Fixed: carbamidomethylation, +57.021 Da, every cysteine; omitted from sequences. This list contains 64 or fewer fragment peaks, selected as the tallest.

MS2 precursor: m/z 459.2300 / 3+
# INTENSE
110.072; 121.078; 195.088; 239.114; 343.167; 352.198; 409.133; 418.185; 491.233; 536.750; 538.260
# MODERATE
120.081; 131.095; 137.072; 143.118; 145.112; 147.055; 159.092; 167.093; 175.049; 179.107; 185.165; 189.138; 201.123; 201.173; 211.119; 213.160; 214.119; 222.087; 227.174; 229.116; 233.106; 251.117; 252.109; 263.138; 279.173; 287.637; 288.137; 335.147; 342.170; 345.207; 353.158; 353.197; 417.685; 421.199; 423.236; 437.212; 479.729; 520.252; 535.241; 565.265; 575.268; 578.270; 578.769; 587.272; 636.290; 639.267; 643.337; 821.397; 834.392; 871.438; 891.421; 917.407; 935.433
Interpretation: THLADPWHNTIA [very high]
Mods: none
Molecular formula: C62H90N18O18
Theoretical neutral mass: 1374.6680 Da
Precursor mass error: +0.1 ppm
Share of listed intensity explained: 40%
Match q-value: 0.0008
Peak identities:
- 239.114: b2
- 352.198: b3
- 423.236: b4
- 538.260: b5
- 821.397: b7
- 479.729: b8++
- 536.750: b9++
- 587.272: b10++
- 935.433: y8-H2O
- 520.252: b5-H2O
- 578.270: b10-H2O++
- 578.769: b10-NH3++
- 211.119: a2
- 335.147: HNT-H2O internal
- 353.158: HNT internal
- 421.199: PWH internal
- 437.212: HLAD internal
- 535.241: PWHN internal
- 636.290: PWHNT internal
- 110.072: Imm-H
- 159.092: Imm-W

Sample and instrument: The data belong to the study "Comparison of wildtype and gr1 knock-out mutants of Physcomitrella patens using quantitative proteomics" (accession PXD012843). The sample derives from Physcomitrium patens. The study asks how loss of the plastid/mitochondrial glutathione reductase GR1 affects the moss proteome and redox balance. Wild-type background (redox sensor line) and gr1 knockout protonema were metabolically labelled with 15N and mixed, under low light or after 1 h of high light, with one label swap per light condition. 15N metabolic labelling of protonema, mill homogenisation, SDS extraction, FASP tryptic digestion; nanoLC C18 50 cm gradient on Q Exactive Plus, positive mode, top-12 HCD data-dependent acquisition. Sample details: material: protonema; treatment: low light; mixed genotypes: wild type background (plastid roGFP2 sensor line) and gr1 knockout. Protease for the digest: trypsin. Precursors were fragmented using HCD.